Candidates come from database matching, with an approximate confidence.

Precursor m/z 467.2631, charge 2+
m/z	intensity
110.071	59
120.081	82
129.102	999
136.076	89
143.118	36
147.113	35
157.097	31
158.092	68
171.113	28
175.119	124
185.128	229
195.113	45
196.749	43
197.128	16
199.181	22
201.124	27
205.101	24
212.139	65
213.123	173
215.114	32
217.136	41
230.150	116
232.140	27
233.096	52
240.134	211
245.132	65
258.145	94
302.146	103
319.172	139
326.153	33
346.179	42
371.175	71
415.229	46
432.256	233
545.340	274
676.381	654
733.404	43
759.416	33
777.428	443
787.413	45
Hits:
- (+57.02)-VTMLISGR (good, 90%)
Mods: carbamidomethylation on the N-terminus
Elemental formula: C39H72N12O12S
Monoisotopic mass: 932.5113 Da
Share of listed intensity explained: 78%
Protein: Lipocalin-1 (LCN1, P31025)
Protein positions: 71-78
Observed mass: 932.512 Da
Residues whose order the peaks leave open: none
Identified fragments: 129.102 a1; 157.097 b1; 158.092 y1-NH3; 175.119 y1; 201.124 int(IS); 205.101 int(TM-CO); 215.114 y2-NH3; 217.136 int(ML-CO); 230.150 a2; 232.140 y2; 233.096 int(TM); 240.134 b2-H2O; 245.132 int(ML); 258.145 b2; 302.146 y3-NH3; 319.172 y3; 346.179 int(TML); 371.175 b3-H2O; 415.229 y4-NH3; 432.256 y4; 545.340 y5; 676.381 y6; 777.428 y7

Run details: The biological material was derived from Homo sapiens. Conditions of this sample: material: sputum. Digestion protease: trypsin. Measured on Q Exactive HF.